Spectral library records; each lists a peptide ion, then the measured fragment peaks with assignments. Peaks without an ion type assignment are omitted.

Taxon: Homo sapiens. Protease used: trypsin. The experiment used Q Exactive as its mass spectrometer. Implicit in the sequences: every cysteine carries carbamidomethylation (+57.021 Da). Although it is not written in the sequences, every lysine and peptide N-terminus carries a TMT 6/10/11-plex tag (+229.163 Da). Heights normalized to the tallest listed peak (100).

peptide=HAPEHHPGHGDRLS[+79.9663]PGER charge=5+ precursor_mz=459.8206
1. 110.071 (100) [imm. H]
2. 112.087 (4) [imm. R-NH3]
3. 155.081 (2) [PG internal]
4. 158.092 (3) [y1-NH3]
5. 167.093 (4) [GH-CO internal]
6. 175.119 (15) [y1]
7. 184.118 (8) [b1 2+]
8. 195.087 (5) [GH internal]
9. 230.170 (27) [tag ion]
10. 235.119 (4) [HP internal]
11. 247.130 (4) [HH-CO internal]
12. 249.098 (3) [EH-H2O internal]
13. 267.108 (5) [EH internal]
14. 275.124 (6) [HH internal]
15. 284.122 (2) [PGE internal]
16. 292.140 (2) [HPG internal]
17. 339.234 (12) [a1]
18. 361.183 (3) [y3]
19. 364.161 (5) [PEH internal]
20. 367.229 (38) [b1]
21. 386.156 (2) [EHH-H2O internal]
22. 398.723 (3) [y7-H3PO4 2+]
23. 401.214 (3) [b5 2+]
24. 404.168 (2) [EHH internal]
25. 410.271 (4) [a2]
26. 438.266 (21) [b2]
27. 441.208 (3) [y4-NH3]
28. 484.748 (5) [y9-H3PO4 2+]
29. 527.256 (3) [y5-H3PO4]
30. 553.277 (3) [y10-H3PO4 2+]
31. 581.789 (6) [y11-H3PO4 2+]
32. 620.288 (2) [PGHGDR internal]
33. 630.315 (12) [y12-H3PO4 2+]
34. 636.364 (3) [a4]
35. 640.339 (3) [y6-H3PO4]
36. 664.361 (10) [b4]
37. 773.425 (3) [a5]
38. 801.419 (6) [b5]
Reliability: secure, 99%

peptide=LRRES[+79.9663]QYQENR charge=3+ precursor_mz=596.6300
1. 112.087 (41) [imm. R-NH3]
2. 136.076 (43) [imm. Y]
3. 157.108 (11) [y1-H2O]
4. 158.092 (27) [y1-NH3]
5. 175.119 (100) [y1]
6. 230.170 (42) [tag ion]
7. 272.135 (24) [y2-NH3]
8. 289.161 (71) [y2]
9. 319.718 (13) [b3-NH3 2+]
10. 328.232 (21) [b3 2+]
11. 427.264 (16) [b5-H3PO4 2+]
12. 499.357 (12) [b2]
13. 546.262 (14) [y4]
14. 563.972 (26) [precursor-H3PO4 3+]
15. 564.302 (38) [precursor-H3PO4 3+ M+1]
16. 709.327 (19) [y5]
17. 906.408 (14) [y7-H3PO4]
18. 1035.444 (18) [y8-H3PO4]
Reliability: secure, 99%

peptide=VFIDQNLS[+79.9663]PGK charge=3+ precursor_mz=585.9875
1. 120.080 (12) [imm. F]
2. 230.169 (96) [tag ion]
3. 244.092 (6) [DQ internal]
4. 265.677 (20) [y3 2+]
5. 300.188 (8) [y4-H3PO4 2+]
6. 301.243 (25) [a1]
7. 329.237 (58) [b1]
8. 376.274 (44) [y1]
9. 433.296 (100) [y2]
10. 448.310 (12) [a2]
11. 476.305 (95) [b2]
12. 530.348 (57) [y3]
13. 561.395 (12) [a3]
14. 589.389 (38) [b3]
15. 599.371 (16) [y4-H3PO4]
16. 704.415 (91) [b4]
17. 712.452 (8) [y5-H3PO4]
18. 804.482 (7) [a5]
19. 832.474 (23) [b5]
20. 918.520 (5) [a6]
21. 946.515 (12) [b6]
Reliability: secure, 99%

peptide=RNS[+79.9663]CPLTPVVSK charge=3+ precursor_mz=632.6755
1. 133.042 (4) [imm. C(cam)]
2. 169.133 (40) [PV-CO internal]
3. 181.096 (5) [TP-H2O internal]
4. 183.149 (10) [PL-CO internal]
5. 193.639 (13) [b1 2+]
6. 197.128 (20) [PV internal]
7. 199.107 (5) [TP internal]
8. 211.143 (5) [PL internal]
9. 230.170 (100) [tag ion]
10. 250.660 (7) [b2 2+]
11. 285.171 (32) [b3-H3PO4 2+]
12. 365.186 (43) [b4-H3PO4 2+]
13. 376.275 (52) [y1]
14. 386.273 (5) [b1]
15. 413.713 (8) [b5-H3PO4 2+]
16. 463.307 (67) [y2]
17. 483.287 (6) [b2-NH3]
18. 500.312 (4) [b2]
19. 520.778 (12) [b7-H3PO4 2+]
20. 521.280 (13) [b7-H3PO4 2+ M+1]
21. 544.366 (5) [y3-H2O]
22. 560.762 (4) [b7-H2O 2+]
23. 562.375 (66) [y3]
24. 569.336 (16) [b3-H3PO4]
25. 661.443 (21) [y4]
26. 758.495 (56) [y5]
27. 859.545 (6) [y6]
Reliability: probable, 95%

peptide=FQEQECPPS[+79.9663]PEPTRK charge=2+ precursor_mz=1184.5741
1. 230.170 (100) [tag ion]
2. 349.242 (17) [a1]
3. 376.274 (20) [y1]
4. 377.238 (29) [b1]
5. 477.300 (12) [a2]
6. 505.296 (25) [b2]
7. 532.375 (4) [y2]
8. 606.345 (15) [a3]
9. 634.337 (25) [b3]
10. 713.448 (15) [y4-NH3]
11. 730.473 (43) [y4]
12. 734.402 (14) [a4]
13. 762.394 (26) [b4]
14. 863.444 (10) [a5]
15. 891.437 (27) [b5]
16. 939.543 (7) [y6-NH3]
17. 956.567 (30) [y6]
18. 1023.475 (23) [a6]
19. 1025.591 (4) [y7-H3PO4]
20. 1034.446 (4) [b6-NH3]
21. 1051.467 (21) [b6]
22. 1122.642 (6) [y8-H3PO4]
23. 1219.693 (7) [y9-H3PO4]
24. 1379.725 (5) [y10-H3PO4]
25. 1380.730 (6) [y10-H3PO4 M+1]
Reliability: secure, 99%